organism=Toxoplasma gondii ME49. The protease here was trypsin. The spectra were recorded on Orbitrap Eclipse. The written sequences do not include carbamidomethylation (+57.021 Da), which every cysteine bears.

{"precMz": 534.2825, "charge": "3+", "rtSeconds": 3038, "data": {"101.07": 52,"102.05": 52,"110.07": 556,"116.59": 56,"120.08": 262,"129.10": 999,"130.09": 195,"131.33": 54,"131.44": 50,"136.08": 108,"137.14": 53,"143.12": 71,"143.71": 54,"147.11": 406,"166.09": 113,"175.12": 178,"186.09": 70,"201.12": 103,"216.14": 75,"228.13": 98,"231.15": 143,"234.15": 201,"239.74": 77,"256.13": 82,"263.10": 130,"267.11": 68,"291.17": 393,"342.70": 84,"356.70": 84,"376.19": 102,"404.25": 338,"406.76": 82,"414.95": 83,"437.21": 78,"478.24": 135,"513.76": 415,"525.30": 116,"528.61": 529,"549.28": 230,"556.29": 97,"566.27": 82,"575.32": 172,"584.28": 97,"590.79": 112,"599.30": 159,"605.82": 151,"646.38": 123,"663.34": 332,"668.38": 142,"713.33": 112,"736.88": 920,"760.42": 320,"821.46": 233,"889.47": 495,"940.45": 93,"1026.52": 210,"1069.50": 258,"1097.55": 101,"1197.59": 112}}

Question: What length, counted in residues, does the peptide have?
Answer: It has 14 residues.

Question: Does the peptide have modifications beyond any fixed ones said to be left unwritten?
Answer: No, nothing to report.

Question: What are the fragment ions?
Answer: Imm-E = 102.05, Imm-H = 110.07, Imm-F = 120.08, y(1)-H2O = 129.10, y(1)-NH3 = 130.09, y(1) = 147.11, y(2)-H2O = 216.14, NL internal = 228.13, y(2) = 234.15, FD internal = 263.10, HE internal = 267.11, y(3) = 291.17, b(6)++ = 356.70, FDL internal = 376.19, y(4) = 404.25, DLAH internal = 437.21, b(8)++ = 478.24, y(9)++ = 513.76, p-NH3+++ = 528.61, y(10)++ = 549.28, b(5) = 575.32, b(10)-NH3++ = 590.79, b(10)++ = 599.30, y(11)++ = 605.82, y(6) = 646.38, y(12)++ = 663.34, y(13)++ = 736.88, y(7) = 760.42, y(8) = 889.47, y(9) = 1026.52, y(10) = 1097.55, b(10) = 1197.59

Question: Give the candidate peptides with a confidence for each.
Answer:
#1 KFDLAHENLEIGSK	99%